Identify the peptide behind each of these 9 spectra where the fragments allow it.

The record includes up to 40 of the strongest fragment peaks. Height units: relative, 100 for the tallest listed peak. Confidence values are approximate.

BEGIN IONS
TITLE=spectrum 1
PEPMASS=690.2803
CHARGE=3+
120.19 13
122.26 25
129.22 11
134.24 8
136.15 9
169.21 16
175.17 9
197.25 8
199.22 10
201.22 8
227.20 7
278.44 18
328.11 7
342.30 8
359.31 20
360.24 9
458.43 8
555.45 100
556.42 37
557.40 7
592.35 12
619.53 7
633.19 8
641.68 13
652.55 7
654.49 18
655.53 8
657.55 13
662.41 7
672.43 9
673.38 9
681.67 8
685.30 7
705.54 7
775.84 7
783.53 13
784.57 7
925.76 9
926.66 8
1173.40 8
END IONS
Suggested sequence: GDS[Phospho]ESEEDEDLEVPVPSR
Probability correct: 50%
Close rivals: GDSES[Phospho]EEDEDLEVPVPSR 45%
Positional isomers that this scan does not fully resolve.
Taxon: Homo sapiens
Assignments, assuming the first: y1 175.17; y5++ 278.44; y3-NH3 342.30; y3 359.31; y4 458.43; y5 555.45; y5 iso1 556.42; y11-H2O++ 619.53; y6 654.49; y6 iso1 655.53; b6 685.30; y7 783.53; y7 iso1 784.57; b10 1173.40

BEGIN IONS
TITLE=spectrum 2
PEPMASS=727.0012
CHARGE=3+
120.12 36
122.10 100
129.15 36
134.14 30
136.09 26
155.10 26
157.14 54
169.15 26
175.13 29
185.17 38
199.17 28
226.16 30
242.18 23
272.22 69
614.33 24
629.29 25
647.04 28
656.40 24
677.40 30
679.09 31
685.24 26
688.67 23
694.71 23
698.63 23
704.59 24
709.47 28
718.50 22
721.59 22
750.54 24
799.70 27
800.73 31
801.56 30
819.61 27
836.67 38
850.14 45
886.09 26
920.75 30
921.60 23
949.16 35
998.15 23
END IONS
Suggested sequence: ALGPAATMAVELHYEEGS[Phospho]PR
Probability correct: 99%
Chemical formula: C91H144N25O33PS | Taxon: Homo sapiens | Order taken from the database: A1-L2, P4-A6, M8-A9, V10-S18
Assignments: immonium Y 136.09; a2 or y1-H2O 157.14; y1 175.13; b2 185.17; b3 242.18; y2 272.22; y16+++ or y17-H3PO4+++ 614.33; y17+++ 647.04; y6-H3PO4 656.40; parent-H3PO4+++ 694.71; y11++ 698.63; b14-H2O++ 704.59; y13-H3PO4++ 750.54; y13++ 799.70; y15-H3PO4++ 836.67; y14++ 850.14; y17-H3PO4++ or y16++ 920.75; y18-H3PO4++ 949.16; y18++ 998.15

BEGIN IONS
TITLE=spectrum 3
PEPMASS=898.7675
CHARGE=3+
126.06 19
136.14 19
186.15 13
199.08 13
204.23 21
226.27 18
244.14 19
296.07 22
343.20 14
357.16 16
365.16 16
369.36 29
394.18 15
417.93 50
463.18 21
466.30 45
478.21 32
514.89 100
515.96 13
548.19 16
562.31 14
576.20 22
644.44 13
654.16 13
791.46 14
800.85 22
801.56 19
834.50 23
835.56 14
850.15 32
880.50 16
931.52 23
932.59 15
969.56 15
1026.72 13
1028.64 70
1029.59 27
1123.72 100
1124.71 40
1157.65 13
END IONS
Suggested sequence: unassigned

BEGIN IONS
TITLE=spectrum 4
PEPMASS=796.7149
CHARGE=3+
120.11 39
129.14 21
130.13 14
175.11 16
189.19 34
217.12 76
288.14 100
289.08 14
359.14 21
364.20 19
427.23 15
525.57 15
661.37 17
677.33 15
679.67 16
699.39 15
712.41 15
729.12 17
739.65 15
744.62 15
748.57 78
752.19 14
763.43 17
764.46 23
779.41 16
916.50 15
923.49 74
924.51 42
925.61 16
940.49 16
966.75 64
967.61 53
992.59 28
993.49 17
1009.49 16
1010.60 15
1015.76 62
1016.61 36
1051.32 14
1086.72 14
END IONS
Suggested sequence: unidentified

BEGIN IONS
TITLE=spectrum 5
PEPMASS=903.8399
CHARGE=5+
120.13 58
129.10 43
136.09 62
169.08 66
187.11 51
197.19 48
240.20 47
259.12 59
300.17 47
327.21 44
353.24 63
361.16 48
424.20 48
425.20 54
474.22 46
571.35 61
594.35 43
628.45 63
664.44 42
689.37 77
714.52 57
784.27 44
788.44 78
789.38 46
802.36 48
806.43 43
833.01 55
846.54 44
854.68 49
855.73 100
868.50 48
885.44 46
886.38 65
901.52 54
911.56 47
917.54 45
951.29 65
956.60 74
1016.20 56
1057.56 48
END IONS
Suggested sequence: unknown

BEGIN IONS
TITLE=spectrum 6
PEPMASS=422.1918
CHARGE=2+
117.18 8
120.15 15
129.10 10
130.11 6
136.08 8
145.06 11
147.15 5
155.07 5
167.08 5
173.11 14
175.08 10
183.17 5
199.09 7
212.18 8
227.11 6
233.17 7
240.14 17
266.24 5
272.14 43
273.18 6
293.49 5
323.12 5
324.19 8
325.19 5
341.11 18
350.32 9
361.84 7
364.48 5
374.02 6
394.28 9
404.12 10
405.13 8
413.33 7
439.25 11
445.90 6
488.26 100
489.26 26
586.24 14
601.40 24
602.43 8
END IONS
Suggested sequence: GSLFS[Phospho]PR
Probability correct: 99%
Chemical formula: C34H55N10O13P | Order taken from the database: G1-S2
Assignments: a2 117.18; immonium F 120.15; b2 145.06; y1 175.08; b3-H2O 240.14; y2 272.14; y3-H3PO4 or y5-H2O++ 341.11; y5++ 350.32; y3 439.25; y4-H3PO4 488.26; y4-H3PO4 iso1 489.26; y4 586.24; y5-H3PO4 601.40; y5-H3PO4 iso1 602.43

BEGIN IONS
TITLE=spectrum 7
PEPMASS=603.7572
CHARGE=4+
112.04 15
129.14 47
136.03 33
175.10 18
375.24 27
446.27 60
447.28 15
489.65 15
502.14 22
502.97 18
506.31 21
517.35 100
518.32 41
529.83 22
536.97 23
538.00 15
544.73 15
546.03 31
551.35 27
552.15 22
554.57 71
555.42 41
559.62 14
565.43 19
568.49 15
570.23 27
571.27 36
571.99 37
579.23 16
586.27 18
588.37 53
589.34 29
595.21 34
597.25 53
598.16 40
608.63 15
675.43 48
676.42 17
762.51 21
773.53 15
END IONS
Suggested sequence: none found

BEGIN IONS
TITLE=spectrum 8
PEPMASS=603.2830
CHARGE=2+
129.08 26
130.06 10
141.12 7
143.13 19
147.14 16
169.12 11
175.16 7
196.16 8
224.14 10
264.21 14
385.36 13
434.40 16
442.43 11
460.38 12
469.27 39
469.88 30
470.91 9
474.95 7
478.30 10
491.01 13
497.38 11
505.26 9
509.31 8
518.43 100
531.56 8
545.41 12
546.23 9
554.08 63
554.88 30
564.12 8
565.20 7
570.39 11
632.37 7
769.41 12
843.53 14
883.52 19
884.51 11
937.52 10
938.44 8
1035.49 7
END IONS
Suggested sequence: GLPAHS[Phospho]TESVK
Probability correct: 35%
Close rivals: GLPAHSTES[Phospho]VK 35%; GLPAHST[Phospho]ESVK 30%
Positional isomers that this scan does not fully resolve.
Taxon: Homo sapiens
Assignments, assuming the first: y1-H2O 129.08; a2 143.13; y1 147.14; y7-H3PO4++ 385.36; y7++ 434.40; y9-H3PO4++ 469.27; y8++ 469.88; y9++ 518.43; b6-H3PO4 or y5-H2O 545.41; parent-H3PO4++ 554.08; y6-H3PO4 632.37; y7-H3PO4 769.41; y9-H3PO4 937.52; y9 1035.49

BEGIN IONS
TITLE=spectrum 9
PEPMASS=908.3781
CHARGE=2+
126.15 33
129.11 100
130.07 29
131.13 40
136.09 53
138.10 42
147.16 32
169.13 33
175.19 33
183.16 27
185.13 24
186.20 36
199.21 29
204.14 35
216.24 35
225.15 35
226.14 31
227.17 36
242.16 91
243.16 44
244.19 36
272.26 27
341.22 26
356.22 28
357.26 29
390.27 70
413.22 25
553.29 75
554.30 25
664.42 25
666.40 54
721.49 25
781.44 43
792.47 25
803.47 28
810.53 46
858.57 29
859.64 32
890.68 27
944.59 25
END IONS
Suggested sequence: IQNT[Phospho]GDYYDLYGGEK
Probability correct: 90%
Close rivals: IQNTGDY[Phospho]YDLYGGEK 5%
Positional isomers that this scan does not fully resolve.
Chemical formula: C77H111N18O31P | Taxon: Homo sapiens | Order taken from the database: I1-Q2, T4-Y7, G12-E14
Assignments, assuming the first: y1-H2O 129.11; immonium Y 136.09; y1 147.16; b2-NH3 225.15; b2 242.16; b3 356.22; y4 390.27; y5 553.29; y6 666.40; y7 781.44; parent-H3PO4++ 859.64; y8 944.59

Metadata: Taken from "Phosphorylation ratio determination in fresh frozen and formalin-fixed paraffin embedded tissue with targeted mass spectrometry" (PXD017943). Material from Homo sapiens was analysed. Data were collected on Orbitrap Fusion Lumos. The fragment scans are low resolution (about ±0.5 m/z).